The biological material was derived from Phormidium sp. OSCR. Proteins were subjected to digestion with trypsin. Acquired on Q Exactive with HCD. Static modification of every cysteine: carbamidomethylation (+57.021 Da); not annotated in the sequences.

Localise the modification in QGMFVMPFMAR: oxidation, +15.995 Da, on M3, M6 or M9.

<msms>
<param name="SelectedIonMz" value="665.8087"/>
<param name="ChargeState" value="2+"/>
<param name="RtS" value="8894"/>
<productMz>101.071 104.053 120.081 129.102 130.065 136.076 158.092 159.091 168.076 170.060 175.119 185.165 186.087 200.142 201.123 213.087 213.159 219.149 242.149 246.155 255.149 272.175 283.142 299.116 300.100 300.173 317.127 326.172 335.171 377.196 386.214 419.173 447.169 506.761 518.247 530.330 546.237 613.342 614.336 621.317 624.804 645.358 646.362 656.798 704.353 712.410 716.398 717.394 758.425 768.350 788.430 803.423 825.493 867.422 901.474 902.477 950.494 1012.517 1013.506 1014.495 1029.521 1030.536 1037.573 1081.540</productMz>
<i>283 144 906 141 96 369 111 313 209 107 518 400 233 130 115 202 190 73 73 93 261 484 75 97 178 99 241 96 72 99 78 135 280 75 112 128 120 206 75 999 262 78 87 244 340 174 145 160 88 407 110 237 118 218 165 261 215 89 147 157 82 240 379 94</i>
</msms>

The observation of b3 at 317.127, y6 at 768.350 and y7 at 867.422 is consistent with M6 and inconsistent with M3. Compatible with y3 at 377.196 and y5 at 621.317: M6. Not compatible: M9. With the modification at M6, the peptide reads QGMFVM(+15.99)PFMAR.

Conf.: 0.99
Ions assigned:
101.071 a1
104.053 imm M
120.081 imm F
158.092 a2
168.076 b2-H2O
175.119 y1
186.087 b2
246.155 y2
299.116 b3-H2O
300.100 b3-NH3
317.127 b3
377.196 y3
447.169 b4-NH3
546.237 b5-NH3
621.317 y5
656.798 precursor-H2O++
704.353 y6-CH4SO
768.350 y6
803.423 y7-CH4SO
867.422 y7
950.494 y8-CH4SO
1014.495 y8